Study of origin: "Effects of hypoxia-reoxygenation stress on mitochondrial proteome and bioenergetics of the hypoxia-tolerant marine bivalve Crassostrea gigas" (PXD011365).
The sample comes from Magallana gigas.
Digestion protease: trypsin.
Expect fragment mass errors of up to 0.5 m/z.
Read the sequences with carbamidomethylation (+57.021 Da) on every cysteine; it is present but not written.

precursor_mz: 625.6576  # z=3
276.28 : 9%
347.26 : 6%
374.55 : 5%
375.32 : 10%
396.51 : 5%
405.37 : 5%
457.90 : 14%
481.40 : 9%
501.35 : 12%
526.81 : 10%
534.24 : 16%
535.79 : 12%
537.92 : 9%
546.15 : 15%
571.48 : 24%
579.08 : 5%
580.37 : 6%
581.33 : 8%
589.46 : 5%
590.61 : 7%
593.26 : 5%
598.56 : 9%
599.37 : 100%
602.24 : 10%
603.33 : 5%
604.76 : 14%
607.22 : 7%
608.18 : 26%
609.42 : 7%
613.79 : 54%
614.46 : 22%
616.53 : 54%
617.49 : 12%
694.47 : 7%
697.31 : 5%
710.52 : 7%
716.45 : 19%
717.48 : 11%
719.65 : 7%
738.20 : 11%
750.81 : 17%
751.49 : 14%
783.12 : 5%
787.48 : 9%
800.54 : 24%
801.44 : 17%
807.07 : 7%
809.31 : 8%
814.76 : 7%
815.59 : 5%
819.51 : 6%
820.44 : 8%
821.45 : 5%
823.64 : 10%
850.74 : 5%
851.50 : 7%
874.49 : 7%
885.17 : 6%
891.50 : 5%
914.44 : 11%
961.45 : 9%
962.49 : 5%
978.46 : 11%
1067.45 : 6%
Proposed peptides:
* TQGNLDTAISSANNLVTR 0.99
Modified residues: none; Chemical formula: C76H131N25O30; Calculated mass: 1873.9494 Da; Precursor error: +0.9 ppm; Backbone bonds with an ion: 10 of 17; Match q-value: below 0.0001; Observed mass: 1873.951 Da; Residues the ladder does not order: T1-Q2, G3-N4, L5-A8, T17-R18
Peak annotations:
y2 +TR	276.28
y3 +V	375.32
y6 +NNL	716.45
y7 +A	787.48
y8 +S	874.49
y9 +S	961.45
y9^2	481.40
y10^2 +I	537.92
y14^2	738.20
y16^2 +GN	823.64
b9	914.44
b9^2	457.90
b10^2 +S	501.35
b12^2 +SA	580.37
b14^2 +NN	694.47
b15^2 +L	750.81
b16^2 +V	800.54
b11-H2O^2	535.79
b12-H2O^2	571.48
y6+i	717.48
y9+i	962.49